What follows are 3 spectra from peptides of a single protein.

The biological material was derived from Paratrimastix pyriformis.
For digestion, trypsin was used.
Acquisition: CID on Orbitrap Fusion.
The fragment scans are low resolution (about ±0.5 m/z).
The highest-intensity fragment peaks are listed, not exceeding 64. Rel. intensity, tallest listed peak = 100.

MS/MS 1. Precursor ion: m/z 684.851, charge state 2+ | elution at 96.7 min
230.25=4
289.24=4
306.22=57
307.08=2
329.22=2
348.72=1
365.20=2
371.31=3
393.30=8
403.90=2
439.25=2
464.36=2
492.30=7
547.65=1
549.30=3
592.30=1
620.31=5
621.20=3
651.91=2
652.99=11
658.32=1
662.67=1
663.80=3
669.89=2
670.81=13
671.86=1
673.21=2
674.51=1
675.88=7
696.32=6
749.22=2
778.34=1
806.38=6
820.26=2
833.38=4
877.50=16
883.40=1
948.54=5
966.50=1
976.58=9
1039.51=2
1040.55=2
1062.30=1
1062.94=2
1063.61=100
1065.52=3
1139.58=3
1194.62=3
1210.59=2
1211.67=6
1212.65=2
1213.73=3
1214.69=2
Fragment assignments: {"y2 +MR": 306.22, "y9": 976.58, "b1 +[+229.1629]-Y": 393.30, "b3 +VG": 549.30, "b4 +A": 620.31, "b5 +W": 806.38, "b7 +AA": 948.54, "b8 +D": 1063.61, "b9 +M": 1194.62, "y2-NH3": 289.24, "b6 or y8": 877.50, "prec-H2O^2+": 675.88, "b4 13C": 621.20}
Top candidate: [+229.1629]-YVGAWAADMR
Confidence in the match: almost certain

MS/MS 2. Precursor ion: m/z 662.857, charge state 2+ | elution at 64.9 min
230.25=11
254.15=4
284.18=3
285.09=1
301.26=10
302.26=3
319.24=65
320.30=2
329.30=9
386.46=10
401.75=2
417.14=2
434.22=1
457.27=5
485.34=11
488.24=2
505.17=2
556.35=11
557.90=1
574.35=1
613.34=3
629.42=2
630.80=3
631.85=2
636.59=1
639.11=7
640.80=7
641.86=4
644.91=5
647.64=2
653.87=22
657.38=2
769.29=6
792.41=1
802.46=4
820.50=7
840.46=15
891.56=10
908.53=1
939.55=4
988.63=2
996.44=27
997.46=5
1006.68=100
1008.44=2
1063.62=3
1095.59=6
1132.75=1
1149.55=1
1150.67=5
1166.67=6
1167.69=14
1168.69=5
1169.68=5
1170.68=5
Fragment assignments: {"y3 +GSR": 319.24, "y4 +D": 434.22, "y7 +TYA": 769.29, "y8 +A": 840.46, "y9 +V": 939.55, "y10 +G": 996.44, "b1 +[+229.1629]-V": 329.30, "b2 +G": 386.46, "b3 +V": 485.34, "b4 +A": 556.35, "b5 +T": 657.38, "b6 +Y": 820.50, "b7 +A": 891.56, "b8 +D": 1006.68, "b9 +G": 1063.62, "b10 +S": 1150.67, "b6-H2O": 802.46, "a3": 457.27, "a1 or y3-H2O": 301.26, "prec-H2O^2+": 653.87, "y10 13C": 997.46}
Top candidate: [+229.1629]-VGVATYADGSR
Confidence in the match: almost certain

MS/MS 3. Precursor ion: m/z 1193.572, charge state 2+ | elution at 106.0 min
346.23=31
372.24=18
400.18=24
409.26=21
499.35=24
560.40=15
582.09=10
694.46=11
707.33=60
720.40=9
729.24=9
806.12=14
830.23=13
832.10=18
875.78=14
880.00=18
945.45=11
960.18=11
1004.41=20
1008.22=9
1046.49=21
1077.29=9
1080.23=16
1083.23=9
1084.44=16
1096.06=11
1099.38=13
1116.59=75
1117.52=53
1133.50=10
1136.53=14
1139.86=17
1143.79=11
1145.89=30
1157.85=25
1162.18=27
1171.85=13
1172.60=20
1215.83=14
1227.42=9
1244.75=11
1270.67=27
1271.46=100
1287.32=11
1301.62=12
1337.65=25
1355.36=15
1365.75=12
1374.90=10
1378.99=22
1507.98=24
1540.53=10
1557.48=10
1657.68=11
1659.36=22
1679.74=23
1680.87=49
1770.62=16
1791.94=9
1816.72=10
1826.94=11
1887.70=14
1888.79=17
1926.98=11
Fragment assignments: {"y3 +GNR": 346.23, "y5 +VD": 560.40, "y6 +F": 707.33, "y9 +EGD": 1008.22, "y11 +VY": 1270.67, "y15": 1657.68, "y17 +TE": 1887.70, "b2 +[+229.1629]-GI": 400.18, "b3 +V": 499.35, "b5 +TE": 729.24, "b9": 1116.59, "b10 +V": 1215.83, "b14": 1679.74, "b15 +F": 1826.94, "b9-NH3": 1099.38, "a2": 372.24, "b9 13C": 1117.52, "y17 13C": 1888.79}
Top candidate: [+229.1629]-GIVTETNGDVYEGDFVDGNR
Confidence in the match: almost certain

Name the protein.
MORN repeat protein (PAPYR_3777, A0ABQ8ULJ1).

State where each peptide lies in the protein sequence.
YVGAWAADMR (42-51), VGVATYADGSR (283-293), GIVTETNGDVYEGDFVDGNR (399-418).

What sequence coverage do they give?
They cover 8% of the protein, 41 of its 531 residues.